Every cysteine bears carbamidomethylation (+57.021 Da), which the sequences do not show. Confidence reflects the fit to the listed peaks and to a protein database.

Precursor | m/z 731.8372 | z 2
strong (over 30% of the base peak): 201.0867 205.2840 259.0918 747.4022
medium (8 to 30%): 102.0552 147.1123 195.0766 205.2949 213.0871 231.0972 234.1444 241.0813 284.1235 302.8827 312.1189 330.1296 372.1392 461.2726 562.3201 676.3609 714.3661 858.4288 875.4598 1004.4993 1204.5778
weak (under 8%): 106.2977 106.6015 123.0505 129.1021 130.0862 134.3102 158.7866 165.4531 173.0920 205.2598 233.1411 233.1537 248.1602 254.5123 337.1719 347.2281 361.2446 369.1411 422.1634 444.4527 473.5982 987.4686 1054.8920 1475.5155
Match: EEAEEQANTNLSK 99%
Mods: none
Elemental formula: C58H95N17O27
Monoisotopic mass: 1461.6583 Da
Error: +1.0 ppm
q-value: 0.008
Neutral mass: 1461.660 Da
Peptide ends: one end was not made by the enzyme
Peak labels: {"y1 +K": 147.1123, "y2 +S": 234.1444, "y3 +L": 347.2281, "y4 +N": 461.2726, "y5 +T": 562.3201, "y6 +N": 676.3609, "y7 +A": 747.4022, "y8 +Q": 875.4598, "y9 +E": 1004.4993, "y11 +AE": 1204.5778, "b2 +EE": 259.0918, "b3 +A": 330.1296, "y1-H2O": 129.1021, "y1-NH3": 130.0862, "y8-NH3": 858.4288, "y9-NH3": 987.4686, "b2-H2O": 241.0813, "b3-H2O": 312.1189, "a1": 102.0552, "a2": 231.0972, "int(EA-CO)": 173.0920, "int(EA)": 201.0867}

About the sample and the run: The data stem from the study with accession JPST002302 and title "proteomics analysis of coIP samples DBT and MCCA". This one is from Mus musculus. Sample conditions: treatment: IgG control pull-down. The protease here was trypsin. Precursors were fragmented using HCD; instrument: Q Exactive.